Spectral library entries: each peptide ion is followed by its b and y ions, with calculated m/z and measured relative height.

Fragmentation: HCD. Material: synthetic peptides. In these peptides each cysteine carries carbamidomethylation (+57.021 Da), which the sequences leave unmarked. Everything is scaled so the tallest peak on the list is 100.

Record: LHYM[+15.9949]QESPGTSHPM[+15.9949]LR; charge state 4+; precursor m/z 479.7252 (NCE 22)
251.150/3.9 (b2)
266.649/1.0 (y4^2)
281.128/0.7 (b4^2)
337.840/25.3 (y9^3)
345.157/4.2 (b5^2)
366.850/3.8 (y10^3)
409.679/12.6 (b6^2)
414.214/0.6 (b3)
429.219/0.8 (y7^2)
453.195/16.6 (b7^2)
457.729/6.7 (y8^2)
506.256/100.0 (y9^2)
532.291/3.6 (y4)
549.772/39.8 (y10^2)
561.249/7.5 (b4)
614.293/4.8 (y11^2)
669.350/1.0 (y5)
689.308/9.6 (b5)
756.382/0.7 (y6)
818.350/6.7 (b6)
905.382/4.7 (b7)

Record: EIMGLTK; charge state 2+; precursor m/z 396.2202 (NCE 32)
147.113/26.0 (y1)
243.134/4.1 (b2)
248.160/74.3 (y2)
275.157/4.6 (y5^2)
361.245/13.3 (y3)
418.266/100.0 (y4)
549.307/74.1 (y5)
662.391/2.4 (y6)

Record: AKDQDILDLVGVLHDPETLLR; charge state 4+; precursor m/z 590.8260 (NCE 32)
175.119/4.9 (y1)
200.139/2.7 (b2)
279.630/1.5 (b5^2)
288.203/2.1 (y2)
315.166/1.6 (b3)
336.172/1.7 (b6^2)
364.719/1.4 (y6^2)
392.714/1.1 (b7^2)
401.287/2.0 (y3)
443.225/2.5 (b4)
450.227/6.4 (b8^2)
490.762/32.3 (y8^2)
502.335/5.9 (y4)
506.769/2.4 (b9^2)
547.304/19.7 (y9^2)
556.303/0.7 (b10^2)
558.252/16.6 (b5)
596.838/6.6 (y10^2)
625.349/100.0 (y11^2)
631.377/1.3 (y5)
671.336/27.7 (b6)
674.883/42.2 (y12^2)
728.430/55.7 (y6)
731.425/12.5 (y13^2)
784.420/6.7 (b7)
788.938/24.3 (y14^2)
843.457/26.3 (y7)
845.480/7.2 (y15^2)
865.460/0.6 (b16^2)
899.447/39.6 (b8)
980.505/18.3 (b18^2)
980.516/18.3 (y8)
1012.531/17.3 (b9)
1093.589/7.0 (b20^2)
1093.600/7.0 (y9)
1249.690/2.5 (y11)

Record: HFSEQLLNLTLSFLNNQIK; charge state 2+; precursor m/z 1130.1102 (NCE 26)
147.113/12.1 (y1)
260.197/11.3 (y2)
285.135/100.0 (b2)
501.209/24.1 (b4)
502.298/16.9 (y4)
616.341/39.9 (y5)
629.268/35.2 (b5)
729.425/23.6 (y6)
742.352/54.2 (b6)
855.436/47.7 (b7)
876.494/23.7 (y7)
936.486/9.8 (b16^2)
963.526/43.2 (y8)
969.479/32.1 (b8)
1000.515/10.7 (b17^2)
1076.610/26.2 (y9)
1082.563/40.7 (b9)
1177.658/49.7 (y10)
1183.611/23.9 (b10)
1296.695/20.2 (b11)
1383.727/12.0 (b12)
1404.785/32.0 (y12)
1517.869/29.3 (y13)
1630.953/14.1 (y14)
1643.879/8.7 (b14)
1759.011/16.7 (y15)
1975.086/19.7 (y17)

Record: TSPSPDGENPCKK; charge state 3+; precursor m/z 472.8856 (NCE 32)
147.113/25.1 (y1)
189.087/32.0 (b2)
266.649/8.0 (y4^2)
275.208/5.9 (y2)
416.703/9.8 (y7^2)
474.216/8.6 (y8^2)
522.743/100.0 (y9^2)
532.291/25.1 (y4)
566.259/44.4 (y10^2)
614.785/40.1 (y11^2)
646.334/7.5 (y5)
832.398/14.2 (y7)
947.425/13.0 (y8)
1044.478/19.0 (y9)

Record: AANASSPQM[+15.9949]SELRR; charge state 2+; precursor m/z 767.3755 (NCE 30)
143.081/37.6 (b2)
175.119/100.0 (y1)
257.124/55.9 (b3)
328.162/52.8 (b4)
444.304/53.4 (y3)
516.766/50.4 (y8^2)
603.798/28.8 (y10^2)
639.317/32.3 (y11^2)
696.338/31.7 (y12^2)
1032.526/17.5 (y8)
1359.632/22.8 (b13)

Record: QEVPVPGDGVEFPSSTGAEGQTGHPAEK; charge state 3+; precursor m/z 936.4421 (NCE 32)
147.113/8.2 (y1)
258.108/83.8 (b2)
276.155/4.6 (y2)
347.193/5.6 (y3)
357.177/69.6 (b3)
444.245/65.1 (y4)
454.230/8.2 (b4)
527.252/7.4 (y10^2)
553.298/11.4 (b5)
581.304/5.4 (y5)
591.281/5.2 (y12^2)
638.326/10.4 (y6)
685.321/6.3 (y14^2)
739.373/12.6 (y7)
777.363/27.0 (y16^2)
850.897/10.9 (y17^2)
879.421/5.5 (b9)
915.419/6.2 (y18^2)
924.453/19.8 (y9)
964.953/2.5 (y19^2)
978.489/4.2 (b10)
993.464/6.7 (y20^2)
1050.977/2.8 (y21^2)
1053.496/14.8 (y10)
1107.532/5.1 (b11)
1124.533/5.4 (y11)
1128.014/100.0 (y23^2)
1177.548/6.5 (y24^2)
1181.555/16.2 (y12)
1226.075/18.0 (y25^2)
1254.600/3.1 (b12)
1282.602/7.9 (y13)
1369.634/5.7 (y14)
1456.666/7.8 (y15)
1553.719/46.4 (y16)
1700.787/9.3 (y17)
1829.830/4.9 (y18)

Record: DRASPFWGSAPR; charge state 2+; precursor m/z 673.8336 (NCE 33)
175.119/1.3 (y1)
272.135/1.8 (b2)
272.172/1.7 (y2)
343.172/0.6 (b3)
343.209/0.5 (y3)
430.706/0.2 (b7^2)
459.235/1.8 (y8^2)
487.262/2.4 (y5)
502.733/0.7 (b9^2)
502.751/0.7 (y9^2)
527.257/0.2 (b5)
616.320/26.0 (y11^2)
673.342/11.8 (y6)
674.326/100.0 (b6)
820.410/1.0 (y7)
860.405/0.8 (b7)
917.463/6.2 (y8)
1004.495/3.0 (y9)
1075.496/6.2 (b10)
1075.532/6.2 (y10)
1172.548/0.5 (b11)

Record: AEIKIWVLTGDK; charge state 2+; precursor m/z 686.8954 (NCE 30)
147.113/52.1 (y1)
201.087/61.3 (b2)
262.140/17.1 (y2)
314.171/15.1 (b3)
319.161/17.3 (y3)
420.209/39.1 (y4)
442.266/8.5 (b4)
530.313/31.5 (y9^2)
533.293/39.6 (y5)
555.350/39.0 (b5)
586.856/35.7 (y10^2)
632.361/29.7 (y6)
818.441/100.0 (y7)
840.498/6.3 (b7)
931.525/93.1 (y8)
1059.620/46.3 (y9)
1172.704/8.6 (y10)

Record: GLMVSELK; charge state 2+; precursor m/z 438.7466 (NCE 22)
147.113/3.4 (y1)
171.113/29.1 (b2)
260.197/5.8 (y2)
302.153/14.1 (b3)
353.694/35.9 (y6^2)
389.239/1.9 (y3)
401.222/3.2 (b4)
410.236/2.4 (y7^2)
476.271/32.4 (y4)
488.254/0.4 (b5)
575.340/67.1 (y5)
617.296/0.4 (b6)
706.380/100.0 (y6)
730.380/0.6 (b7)

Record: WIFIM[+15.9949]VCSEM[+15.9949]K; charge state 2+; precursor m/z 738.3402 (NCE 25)
147.113/2.8 (y1)
294.148/6.3 (y2)
300.171/48.4 (b2)
423.191/1.0 (y3)
447.239/23.1 (b3)
458.682/4.2 (y7^2)
510.223/9.1 (y4)
515.224/5.3 (y8^2)
560.323/5.8 (b4)
588.759/26.7 (y9^2)
645.301/3.8 (y10^2)
670.253/18.0 (y5)
707.359/4.7 (b5)
769.322/18.0 (y6)
806.427/2.5 (b6)
916.357/40.7 (y7)
966.458/3.3 (b7)
1029.441/32.3 (y8)
1176.510/100.0 (y9)
1182.532/0.8 (b9)
1289.594/7.4 (y10)
1329.568/1.0 (b10)

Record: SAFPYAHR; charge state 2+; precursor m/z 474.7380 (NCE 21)
159.076/8.7 (b2)
175.119/2.4 (y1)
273.643/0.4 (y4^2)
306.145/20.0 (b3)
312.178/1.8 (y2)
322.169/59.1 (y5^2)
383.215/3.2 (y3)
395.703/63.4 (y6^2)
403.198/1.7 (b4)
431.222/2.5 (y7^2)
546.278/7.2 (y4)
566.261/0.2 (b5)
637.298/0.6 (b6)
643.331/100.0 (y5)
774.357/1.0 (b7)
790.399/10.7 (y6)
861.437/0.2 (y7)

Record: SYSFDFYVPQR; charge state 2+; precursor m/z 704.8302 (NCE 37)
175.119/30.2 (y1)
251.103/42.0 (b2)
303.178/3.3 (y2)
338.135/11.6 (b3)
400.230/100.0 (y3)
485.203/0.6 (b4)
499.299/30.1 (y4)
600.230/0.7 (b5)
662.362/33.6 (y5)
747.298/0.2 (b6)
809.430/44.0 (y6)
924.457/29.4 (y7)
1071.526/12.1 (y8)
1158.558/24.0 (y9)
1321.621/0.2 (y10)

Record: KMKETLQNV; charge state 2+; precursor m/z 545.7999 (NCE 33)
118.086/20.3 (y1)
232.129/83.5 (y2)
260.143/19.2 (b2)
360.188/14.3 (y3)
366.210/13.5 (b6^2)
388.238/20.1 (b3)
416.232/5.5 (y7^2)
430.239/23.0 (b7^2)
473.272/6.5 (y4)
487.260/25.4 (b8^2)
517.280/16.5 (b4)
618.328/23.6 (b5)
731.412/70.2 (b6)
831.457/25.7 (y7)
859.471/100.0 (b7)
962.498/24.4 (y8)
973.514/19.7 (b8)